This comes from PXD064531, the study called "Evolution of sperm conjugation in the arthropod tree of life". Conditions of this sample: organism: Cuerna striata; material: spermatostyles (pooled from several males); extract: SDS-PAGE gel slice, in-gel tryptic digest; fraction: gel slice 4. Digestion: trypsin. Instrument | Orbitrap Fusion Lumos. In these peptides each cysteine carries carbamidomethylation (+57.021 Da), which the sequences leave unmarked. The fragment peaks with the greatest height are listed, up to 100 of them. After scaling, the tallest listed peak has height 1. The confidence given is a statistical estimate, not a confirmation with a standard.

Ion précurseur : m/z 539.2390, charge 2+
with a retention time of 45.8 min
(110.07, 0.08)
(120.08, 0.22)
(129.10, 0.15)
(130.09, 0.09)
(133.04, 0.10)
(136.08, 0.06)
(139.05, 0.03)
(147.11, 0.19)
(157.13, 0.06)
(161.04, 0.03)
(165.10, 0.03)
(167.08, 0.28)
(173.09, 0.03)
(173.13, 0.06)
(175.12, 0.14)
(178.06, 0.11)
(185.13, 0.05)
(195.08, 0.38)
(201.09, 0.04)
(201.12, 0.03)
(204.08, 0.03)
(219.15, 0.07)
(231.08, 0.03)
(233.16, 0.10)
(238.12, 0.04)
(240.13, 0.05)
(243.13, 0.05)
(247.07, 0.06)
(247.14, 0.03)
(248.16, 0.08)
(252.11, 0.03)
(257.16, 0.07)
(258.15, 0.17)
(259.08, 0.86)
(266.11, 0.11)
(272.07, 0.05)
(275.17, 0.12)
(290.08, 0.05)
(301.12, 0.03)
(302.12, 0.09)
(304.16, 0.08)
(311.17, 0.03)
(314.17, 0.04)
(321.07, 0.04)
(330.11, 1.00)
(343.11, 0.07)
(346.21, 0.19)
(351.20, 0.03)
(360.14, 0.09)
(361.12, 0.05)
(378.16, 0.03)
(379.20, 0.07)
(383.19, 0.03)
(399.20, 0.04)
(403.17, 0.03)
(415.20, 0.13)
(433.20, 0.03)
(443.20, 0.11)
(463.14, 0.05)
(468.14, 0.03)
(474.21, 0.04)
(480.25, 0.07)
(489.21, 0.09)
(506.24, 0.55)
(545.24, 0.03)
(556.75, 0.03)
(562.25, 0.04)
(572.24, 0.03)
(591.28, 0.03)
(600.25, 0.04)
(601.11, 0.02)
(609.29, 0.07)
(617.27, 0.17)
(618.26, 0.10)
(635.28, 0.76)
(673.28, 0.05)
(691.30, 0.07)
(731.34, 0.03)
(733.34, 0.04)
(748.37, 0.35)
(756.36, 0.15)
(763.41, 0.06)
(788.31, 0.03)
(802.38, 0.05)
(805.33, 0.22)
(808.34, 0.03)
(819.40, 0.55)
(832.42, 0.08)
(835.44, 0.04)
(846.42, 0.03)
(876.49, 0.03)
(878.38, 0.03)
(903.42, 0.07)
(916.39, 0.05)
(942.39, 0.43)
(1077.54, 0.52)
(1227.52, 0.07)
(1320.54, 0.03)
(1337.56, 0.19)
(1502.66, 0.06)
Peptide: [Gln->pyro-Glu]-QM[Oxidation]ALECAQK - 0.99
Calculated monoisotopic mass: 1076.4631 Da | Mass error: +0.4 ppm | Backbone bonds with an ion: 7 of 8 | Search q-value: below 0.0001
Fragment matches: [(147.11, "y1 +K"), (275.17, "y2 +Q"), (346.21, "y3 +A"), (506.24, "y4 +C"), (635.28, "y5 +E"), (748.37, "y6 +L"), (819.40, "y7 +A"), (259.08, "b2 +[Gln->pyro-Glu]-QM[Oxidation]"), (330.11, "b3 +A"), (443.20, "b4 +L"), (572.24, "b5 +E"), (129.10, "y1-H2O"), (130.09, "y1-NH3"), (257.16, "y2-H2O"), (258.15, "y2-NH3"), (489.21, "y4-NH3"), (617.27, "y5-H2O"), (618.26, "y5-NH3"), (731.34, "y6-NH3"), (802.38, "y7-NH3"), (195.08, "b2-CH4SO"), (266.11, "b3-CH4SO"), (231.08, "a2"), (302.12, "a3"), (415.20, "a4"), (157.13, "internal-AL-CO"), (185.13, "internal-AL"), (243.13, "internal-LE"), (272.07, "internal-EC-H2O"), (290.08, "internal-EC"), (314.17, "internal-ALE"), (343.11, "internal-ECA-H2O"), (360.14, "internal-CAQ"), (361.12, "internal-ECA"), (403.17, "internal-LEC"), (474.21, "internal-ALEC"), (133.04, "immonium C(cam)")]
Apparently also in the isolation window: CCFETMTK/2 at m/z 538.71, with y2 248.16, b2 321.07, y3 379.20, b3 468.14, y4 480.25, y5 609.29, y6 756.36, y7 916.39